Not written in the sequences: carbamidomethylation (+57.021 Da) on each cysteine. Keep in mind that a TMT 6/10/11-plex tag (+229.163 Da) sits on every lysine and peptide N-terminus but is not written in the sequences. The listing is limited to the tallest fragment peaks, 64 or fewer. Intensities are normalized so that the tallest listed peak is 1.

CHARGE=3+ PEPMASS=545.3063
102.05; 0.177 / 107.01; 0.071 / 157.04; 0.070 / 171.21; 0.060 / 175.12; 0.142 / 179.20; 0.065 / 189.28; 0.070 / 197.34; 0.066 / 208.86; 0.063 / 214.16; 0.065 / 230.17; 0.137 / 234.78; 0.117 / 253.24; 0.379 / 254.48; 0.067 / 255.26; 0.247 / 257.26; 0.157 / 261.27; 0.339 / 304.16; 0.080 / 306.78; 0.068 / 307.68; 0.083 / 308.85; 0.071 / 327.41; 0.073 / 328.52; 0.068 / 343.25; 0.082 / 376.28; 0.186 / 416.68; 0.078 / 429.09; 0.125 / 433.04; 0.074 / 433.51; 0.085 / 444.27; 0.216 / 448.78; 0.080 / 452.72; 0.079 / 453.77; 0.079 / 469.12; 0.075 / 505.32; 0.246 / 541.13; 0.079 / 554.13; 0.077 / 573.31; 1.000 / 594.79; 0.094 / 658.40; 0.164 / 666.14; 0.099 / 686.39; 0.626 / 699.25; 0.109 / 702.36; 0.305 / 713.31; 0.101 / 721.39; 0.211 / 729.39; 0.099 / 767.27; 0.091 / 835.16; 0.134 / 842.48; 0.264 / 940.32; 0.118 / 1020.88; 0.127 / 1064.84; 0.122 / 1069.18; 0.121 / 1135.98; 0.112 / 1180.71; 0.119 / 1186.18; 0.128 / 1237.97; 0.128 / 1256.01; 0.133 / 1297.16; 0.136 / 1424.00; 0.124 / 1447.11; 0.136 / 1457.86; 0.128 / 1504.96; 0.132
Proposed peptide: VDEIVGASEEK
Conf.: 99%
Calculated mass: 1632.8976 Da; Precursor mass error: -0.3 ppm; Explained intensity: 34%; Cleavages seen: 7 of 10; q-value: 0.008; Stretches of unproven order: V1-D2, V5-G6, S8-E9
Peak identities:
102.05; 0.177 [immonium E] / 107.01; 0.071 [unassigned] / 157.04; 0.070 [unassigned] / 171.21; 0.060 [unassigned] / 175.12; 0.142 [unassigned] / 179.20; 0.065 [unassigned] / 189.28; 0.070 [unassigned] / 197.34; 0.066 [unassigned] / 208.86; 0.063 [unassigned] / 214.16; 0.065 [unassigned] / 230.17; 0.137 [cleaved tag] / 234.78; 0.117 [unassigned] / 253.24; 0.379 [unassigned] / 254.48; 0.067 [unassigned] / 255.26; 0.247 [unassigned] / 257.26; 0.157 [unassigned] / 261.27; 0.339 [unassigned] / 304.16; 0.080 [unassigned] / 306.78; 0.068 [unassigned] / 307.68; 0.083 [unassigned] / 308.85; 0.071 [unassigned] / 327.41; 0.073 [unassigned] / 328.52; 0.068 [unassigned] / 343.25; 0.082 [unassigned] / 376.28; 0.186 [y1] / 416.68; 0.078 [unassigned] / 429.09; 0.125 [unassigned] / 433.04; 0.074 [unassigned] / 433.51; 0.085 [unassigned] / 444.27; 0.216 [b2] / 448.78; 0.080 [unassigned] / 452.72; 0.079 [unassigned] / 453.77; 0.079 [unassigned] / 469.12; 0.075 [unassigned] / 505.32; 0.246 [y2] / 541.13; 0.079 [unassigned] / 554.13; 0.077 [unassigned] / 573.31; 1.000 [b3] / 594.79; 0.094 [unassigned] / 658.40; 0.164 [a4] / 666.14; 0.099 [unassigned] / 686.39; 0.626 [b4] / 699.25; 0.109 [unassigned] / 702.36; 0.305 [unassigned] / 713.31; 0.101 [unassigned] / 721.39; 0.211 [y4] / 729.39; 0.099 [unassigned] / 767.27; 0.091 [unassigned] / 835.16; 0.134 [unassigned] / 842.48; 0.264 [b6] / 940.32; 0.118 [unassigned] / 1020.88; 0.127 [unassigned] / 1064.84; 0.122 [unassigned] / 1069.18; 0.121 [unassigned] / 1135.98; 0.112 [unassigned] / 1180.71; 0.119 [unassigned] / 1186.18; 0.128 [unassigned] / 1237.97; 0.128 [unassigned] / 1256.01; 0.133 [unassigned] / 1297.16; 0.136 [unassigned] / 1424.00; 0.124 [unassigned] / 1447.11; 0.136 [unassigned] / 1457.86; 0.128 [unassigned] / 1504.96; 0.132 [unassigned]

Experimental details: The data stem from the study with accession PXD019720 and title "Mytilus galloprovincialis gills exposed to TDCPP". Organism: Mytilus galloprovincialis. Sample details: run type: fraction series; material: gills; mixed conditions: control, solvent control (acetone) and TDCPP 10 µg/L at 7 and 28 days; extract: high pH reversed-phase peptide fraction; fraction: fraction 1. Proteins were digested with trypsin. Instrument used: LTQ Orbitrap Elite.